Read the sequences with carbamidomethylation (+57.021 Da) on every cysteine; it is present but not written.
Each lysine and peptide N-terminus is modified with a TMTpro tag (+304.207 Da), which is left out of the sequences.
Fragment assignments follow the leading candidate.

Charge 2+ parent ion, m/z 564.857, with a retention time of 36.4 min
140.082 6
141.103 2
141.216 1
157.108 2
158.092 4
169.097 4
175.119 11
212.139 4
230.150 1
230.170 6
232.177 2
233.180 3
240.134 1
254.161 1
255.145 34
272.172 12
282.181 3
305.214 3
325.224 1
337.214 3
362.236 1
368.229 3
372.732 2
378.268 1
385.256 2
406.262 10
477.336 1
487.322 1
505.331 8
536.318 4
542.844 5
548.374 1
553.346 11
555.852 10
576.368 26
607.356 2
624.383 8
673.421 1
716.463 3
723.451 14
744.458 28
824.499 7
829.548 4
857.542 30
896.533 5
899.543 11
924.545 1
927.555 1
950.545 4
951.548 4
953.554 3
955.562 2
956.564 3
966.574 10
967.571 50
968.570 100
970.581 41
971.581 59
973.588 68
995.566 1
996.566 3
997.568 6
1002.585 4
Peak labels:
157.108 y1-H2O+
158.092 y1-NH3+
175.119 y1+
240.134 internal-APA
254.161 y2-H2O+
255.145 y2-NH3+
272.172 y2+
282.181 internal-PAL
305.214 cleaved tag
368.229 y3-NH3+
378.268 a1+
385.256 y3+
406.262 b1+
477.336 a2+
487.322 b2-H2O+
505.331 b2+
536.318 y5-NH3+
548.374 a3+
553.346 y5+
555.852 precursor-H2O++
576.368 b3+
607.356 y6-NH3+
624.383 y6+
673.421 b4+
716.463 a5+
723.451 y7+
744.458 b5+
829.548 a6+
857.542 b6+
Rank 1: TVAPALPR (almost certain)
Modifications: only the fixed ones; Molecular formula: C45[13C]7H90N12[15N]2O13; Bond coverage: 7 of 7; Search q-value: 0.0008; Source protein: Endoplasmic reticulum junction formation protein lunapark (Lnpk, Q7TQ95); Residues: 211-218; Organism: Mus musculus; Neutral mass: 1127.699 Da; Order not shown by the fragments: none

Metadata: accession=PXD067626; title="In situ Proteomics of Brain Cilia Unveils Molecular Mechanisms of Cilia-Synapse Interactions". Organism(s): Mus musculus. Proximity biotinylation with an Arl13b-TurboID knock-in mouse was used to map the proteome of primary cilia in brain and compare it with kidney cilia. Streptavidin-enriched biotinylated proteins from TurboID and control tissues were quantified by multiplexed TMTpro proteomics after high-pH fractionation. Conditions of this sample: extract: streptavidin-enriched biotinylated proteins; fraction: fraction 8. Digestion of the proteins employed trypsin. Fragmentation method: HCD.